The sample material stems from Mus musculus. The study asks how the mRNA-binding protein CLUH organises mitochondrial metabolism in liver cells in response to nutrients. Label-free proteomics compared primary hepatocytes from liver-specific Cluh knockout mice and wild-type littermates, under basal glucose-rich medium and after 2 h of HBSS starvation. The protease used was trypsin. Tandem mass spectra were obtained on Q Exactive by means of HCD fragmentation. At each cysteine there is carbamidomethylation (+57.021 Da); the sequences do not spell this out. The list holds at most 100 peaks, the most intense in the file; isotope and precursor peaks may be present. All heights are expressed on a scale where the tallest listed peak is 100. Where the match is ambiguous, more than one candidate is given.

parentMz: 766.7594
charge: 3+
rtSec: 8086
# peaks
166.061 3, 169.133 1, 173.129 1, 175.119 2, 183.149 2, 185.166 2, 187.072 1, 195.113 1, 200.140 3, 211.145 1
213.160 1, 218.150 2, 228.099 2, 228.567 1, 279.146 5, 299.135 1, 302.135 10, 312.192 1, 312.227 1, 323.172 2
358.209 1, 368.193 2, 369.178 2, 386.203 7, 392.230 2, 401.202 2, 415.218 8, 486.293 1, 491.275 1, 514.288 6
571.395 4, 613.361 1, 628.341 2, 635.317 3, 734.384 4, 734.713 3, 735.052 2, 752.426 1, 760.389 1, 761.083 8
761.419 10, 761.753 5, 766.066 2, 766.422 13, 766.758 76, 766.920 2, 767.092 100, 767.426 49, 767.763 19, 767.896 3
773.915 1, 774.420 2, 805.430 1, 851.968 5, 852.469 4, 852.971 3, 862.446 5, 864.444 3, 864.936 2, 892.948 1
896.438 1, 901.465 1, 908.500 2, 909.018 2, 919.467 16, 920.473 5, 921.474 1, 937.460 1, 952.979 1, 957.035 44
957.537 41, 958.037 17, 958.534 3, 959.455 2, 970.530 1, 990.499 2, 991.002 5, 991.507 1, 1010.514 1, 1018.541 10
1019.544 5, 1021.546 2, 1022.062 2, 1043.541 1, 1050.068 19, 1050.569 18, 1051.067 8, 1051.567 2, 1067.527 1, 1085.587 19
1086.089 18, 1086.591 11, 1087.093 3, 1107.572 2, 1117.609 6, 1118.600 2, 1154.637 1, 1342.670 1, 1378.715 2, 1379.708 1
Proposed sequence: KAGEPLGVTFRVENNDLVIAR
Reliability: 0.99
Modifications: none
Calculated monoisotopic mass: 2297.2492 Da
Precursor error: +3.1 ppm
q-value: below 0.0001
From protein: Protein PALS2 (Pals2, Q9JLB0)
Residues: 135-155
Organism: Mus musculus
Neutral mass: 2297.256 Da
Residues whose order the peaks leave open: G7-V8, T9-V12, E13-D16, L17-V18, I19-A20
Interpreted peaks:
mz,ion
175.119,y1
183.149,int. PL-CO
185.166,int. LV-CO
187.072,int. GE
200.140,b2
211.145,int. PL
213.160,int. LV
358.209,a4
368.193,b4-H2O
369.178,b4-NH3
386.203,b4
392.230,y7-NH3(2+)
571.395,y5
752.426,b8
761.083,prec-NH3(3+)
761.419,prec-NH3(3+) 13C
761.753,prec-NH3(3+) 13C2
766.758,prec(3+)
767.092,prec(3+) 13C
767.426,prec(3+) 13C2
767.763,prec(3+) 13C3
773.915,y13(2+)
851.968,y15(2+)
852.469,y15(2+) 13C
852.971,y15(2+) 13C2
864.444,b16(2+)
908.500,y16(2+)
957.035,y17(2+)
957.537,y17(2+) 13C
958.037,y17(2+) 13C2
958.534,y17(2+) 13C3
970.530,b18(2+)
1018.541,b19-NH3(2+)
1021.546,y18(2+)
1043.541,y9
1050.068,y19(2+)
1050.569,y19(2+) 13C
1051.067,y19(2+) 13C2
1051.567,y19(2+) 13C3
1085.587,y20(2+)
1086.089,y20(2+) 13C
1086.591,y20(2+) 13C2
1087.093,y20(2+) 13C3